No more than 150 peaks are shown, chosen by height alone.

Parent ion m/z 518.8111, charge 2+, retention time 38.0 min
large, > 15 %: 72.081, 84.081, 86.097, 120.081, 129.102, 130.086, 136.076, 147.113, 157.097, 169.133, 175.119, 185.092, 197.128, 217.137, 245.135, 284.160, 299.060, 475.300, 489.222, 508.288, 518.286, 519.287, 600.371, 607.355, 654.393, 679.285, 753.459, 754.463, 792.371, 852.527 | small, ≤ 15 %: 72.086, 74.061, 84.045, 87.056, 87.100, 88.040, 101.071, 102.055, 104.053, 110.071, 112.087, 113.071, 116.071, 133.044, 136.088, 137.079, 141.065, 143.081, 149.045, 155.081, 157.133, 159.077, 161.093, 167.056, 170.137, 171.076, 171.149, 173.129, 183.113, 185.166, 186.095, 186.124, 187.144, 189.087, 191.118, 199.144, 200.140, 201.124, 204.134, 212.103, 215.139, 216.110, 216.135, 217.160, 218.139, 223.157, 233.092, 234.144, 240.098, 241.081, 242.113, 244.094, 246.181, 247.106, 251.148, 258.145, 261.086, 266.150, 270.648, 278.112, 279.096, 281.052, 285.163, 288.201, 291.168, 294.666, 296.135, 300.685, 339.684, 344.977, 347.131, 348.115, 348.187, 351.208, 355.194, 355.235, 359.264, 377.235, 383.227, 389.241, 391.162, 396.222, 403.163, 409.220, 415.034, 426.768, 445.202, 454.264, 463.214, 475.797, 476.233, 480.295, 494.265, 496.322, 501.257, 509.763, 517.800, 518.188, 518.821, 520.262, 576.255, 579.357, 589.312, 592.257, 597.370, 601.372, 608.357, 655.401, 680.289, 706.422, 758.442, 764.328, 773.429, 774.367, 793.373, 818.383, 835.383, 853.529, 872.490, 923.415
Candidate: SPVVGTHLVK, probability 0.99
Mods: none | Calculated mass: 1035.6077 Da | Intensity explained: 50% | Backbone bonds with an ion: 9 of 9 | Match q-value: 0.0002 | Measured neutral mass: 1035.608 Da | Stretches of unproven order: none
Fragment matches: 147.113: y1 +K; 246.181: y2 +V; 359.264: y3 +L; 496.322: y4 +H; 597.370: y5 +T; 654.393: y6 +G; 753.459: y7 +V; 377.235: y7(2+); 852.527: y8 +V; 426.768: y8(2+); 475.300: y9(2+) +P; 185.092: b2 +SP; 284.160: b3 +V; 383.227: b4 +V; 339.684: b7(2+) +GTH; 396.222: b8(2+) +L; 129.102: y1-H2O; 130.086: y1-NH3; 579.357: y5-H2O; 266.150: b3-H2O; 773.429: b8-H2O; 872.490: b9-H2O; 157.097: a2; 355.235: a4; 141.065: internal GT-H2O; 159.077: internal GT; 169.133: internal PV-CO; 171.149: internal VV-CO; 197.128: internal PV; 199.144: internal VV; 223.157: internal HL-CO; 251.148: internal HL; 258.145: internal VGT; 296.135: internal GTH; 409.220: internal GTHL; 454.264: internal PVVGT; 72.081: immonium V; 74.061: immonium T; 84.081: immonium K-NH3; 86.097: immonium L/I; 110.071: immonium H; 87.100: immonium L/I iso1; 170.137: internal PV-CO iso1; 186.095: b2 iso1; 285.163: b3 iso1; 475.797: y9(2+) iso1; 655.401: y6 iso1; 754.463: y7 iso1; 853.529: y8 iso1

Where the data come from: Digestion protease: trypsin. The instrument in this experiment was Q Exactive HF-X; ions were fragmented by HCD.